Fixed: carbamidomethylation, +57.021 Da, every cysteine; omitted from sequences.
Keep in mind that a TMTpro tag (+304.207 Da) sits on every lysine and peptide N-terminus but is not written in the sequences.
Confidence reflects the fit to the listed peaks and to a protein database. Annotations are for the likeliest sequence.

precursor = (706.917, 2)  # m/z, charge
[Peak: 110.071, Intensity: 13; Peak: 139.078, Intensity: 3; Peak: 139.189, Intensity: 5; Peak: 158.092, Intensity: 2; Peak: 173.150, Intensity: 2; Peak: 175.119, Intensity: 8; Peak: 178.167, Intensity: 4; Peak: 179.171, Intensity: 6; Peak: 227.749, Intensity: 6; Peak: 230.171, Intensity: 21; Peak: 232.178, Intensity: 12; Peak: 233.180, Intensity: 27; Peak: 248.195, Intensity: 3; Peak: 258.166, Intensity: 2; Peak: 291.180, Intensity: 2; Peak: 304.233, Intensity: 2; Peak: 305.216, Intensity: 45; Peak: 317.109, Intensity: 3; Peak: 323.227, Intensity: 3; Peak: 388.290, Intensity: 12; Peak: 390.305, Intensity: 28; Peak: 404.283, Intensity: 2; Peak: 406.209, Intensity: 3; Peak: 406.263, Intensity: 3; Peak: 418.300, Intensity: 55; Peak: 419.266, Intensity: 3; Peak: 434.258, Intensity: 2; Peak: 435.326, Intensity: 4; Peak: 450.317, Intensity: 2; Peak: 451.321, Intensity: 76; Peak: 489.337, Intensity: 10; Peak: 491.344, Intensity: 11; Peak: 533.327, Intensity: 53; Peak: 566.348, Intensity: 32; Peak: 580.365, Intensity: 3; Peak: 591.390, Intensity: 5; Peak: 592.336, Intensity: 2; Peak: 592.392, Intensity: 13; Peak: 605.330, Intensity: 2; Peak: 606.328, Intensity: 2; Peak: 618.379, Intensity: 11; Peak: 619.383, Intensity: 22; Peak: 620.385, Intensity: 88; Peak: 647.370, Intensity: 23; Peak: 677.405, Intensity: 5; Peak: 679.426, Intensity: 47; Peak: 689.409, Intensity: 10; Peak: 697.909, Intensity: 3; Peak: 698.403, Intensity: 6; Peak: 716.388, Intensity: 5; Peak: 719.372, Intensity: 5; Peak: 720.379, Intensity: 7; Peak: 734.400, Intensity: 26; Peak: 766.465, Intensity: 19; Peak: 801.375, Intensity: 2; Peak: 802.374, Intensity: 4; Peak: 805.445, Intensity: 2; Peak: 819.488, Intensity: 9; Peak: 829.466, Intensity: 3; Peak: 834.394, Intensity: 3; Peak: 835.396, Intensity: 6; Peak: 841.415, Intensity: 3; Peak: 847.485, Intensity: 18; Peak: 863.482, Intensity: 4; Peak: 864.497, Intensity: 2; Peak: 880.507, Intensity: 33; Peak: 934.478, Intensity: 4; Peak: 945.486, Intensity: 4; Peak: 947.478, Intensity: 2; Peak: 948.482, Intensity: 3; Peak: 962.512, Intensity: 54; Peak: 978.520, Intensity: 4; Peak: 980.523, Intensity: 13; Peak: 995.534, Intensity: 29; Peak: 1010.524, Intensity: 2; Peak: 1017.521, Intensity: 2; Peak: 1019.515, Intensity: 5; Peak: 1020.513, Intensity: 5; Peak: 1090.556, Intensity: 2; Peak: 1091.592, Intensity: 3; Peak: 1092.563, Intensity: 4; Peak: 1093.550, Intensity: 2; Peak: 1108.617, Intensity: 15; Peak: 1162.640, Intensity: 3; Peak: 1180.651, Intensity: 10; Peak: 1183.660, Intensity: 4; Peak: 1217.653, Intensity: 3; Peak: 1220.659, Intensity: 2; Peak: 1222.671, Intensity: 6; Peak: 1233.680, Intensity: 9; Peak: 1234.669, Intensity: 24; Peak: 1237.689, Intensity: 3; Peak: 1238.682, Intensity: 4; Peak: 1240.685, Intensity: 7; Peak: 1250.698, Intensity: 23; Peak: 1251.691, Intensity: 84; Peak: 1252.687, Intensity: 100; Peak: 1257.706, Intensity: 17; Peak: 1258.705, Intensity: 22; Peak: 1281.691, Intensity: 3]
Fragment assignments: 305.22 [whole tag] | 317.11 [internal DNS] | 390.31 [a(1)] | 418.30 [b(1)] | 451.32 [y(1)] | 533.33 [b(2)] | 566.35 [y(2)] | 647.37 [b(3)] | 679.43 [y(3)] | 697.91 [p-H2O^2] | 698.40 [p-NH3^2] | 716.39 [b(4)-H2O] | 734.40 [b(4)] | 766.47 [y(4)] | 819.49 [a(5)] | 847.49 [b(5)] | 863.48 [y(5)-NH3] | 880.51 [y(5)] | 945.49 [b(6)-NH3] | 962.51 [b(6)] | 995.53 [y(6)]
Candidates, best first:
- LDNSIDK 80%
- IDNSLDK 20%
Precursor neutral mass: 1411.819 Da

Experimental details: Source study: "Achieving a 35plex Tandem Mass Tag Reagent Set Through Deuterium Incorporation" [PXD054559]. Taxon: Homo sapiens. Sample details: material: cells. Digestion protease: trypsin. MS/MS fragmentation: HCD.